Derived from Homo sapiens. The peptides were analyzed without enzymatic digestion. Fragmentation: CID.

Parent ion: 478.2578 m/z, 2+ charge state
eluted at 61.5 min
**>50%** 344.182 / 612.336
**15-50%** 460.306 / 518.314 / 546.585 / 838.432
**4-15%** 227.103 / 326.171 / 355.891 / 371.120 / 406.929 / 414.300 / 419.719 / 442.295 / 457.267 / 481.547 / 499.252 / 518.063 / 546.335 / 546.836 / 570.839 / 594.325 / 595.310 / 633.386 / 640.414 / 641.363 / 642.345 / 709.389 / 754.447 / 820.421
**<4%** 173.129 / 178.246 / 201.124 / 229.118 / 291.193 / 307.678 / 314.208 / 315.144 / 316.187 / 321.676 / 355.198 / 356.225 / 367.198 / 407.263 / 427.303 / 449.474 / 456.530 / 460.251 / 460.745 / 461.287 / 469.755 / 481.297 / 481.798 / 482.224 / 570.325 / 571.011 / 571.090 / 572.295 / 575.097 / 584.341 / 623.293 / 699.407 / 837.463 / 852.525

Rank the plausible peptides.
QIAADIPEV
Confidence: 99%

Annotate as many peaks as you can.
{"227.103": "internal PE", "229.118": "y2-H2O", "326.171": "y3-H2O", "344.182": "y3", "367.198": "b4-NH3", "457.267": "y4", "482.224": "b5-NH3", "499.252": "b5", "572.295": "y5", "584.341": "a6", "594.325": "b6-H2O", "595.310": "b6-NH3", "612.336": "b6", "709.389": "b7", "820.421": "b8-H2O", "838.432": "b8"}

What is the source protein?
Neutrophil defensin 3 (DEFA3, P59666), residues 35 to 43 (other genes whose proteins hold it: 1).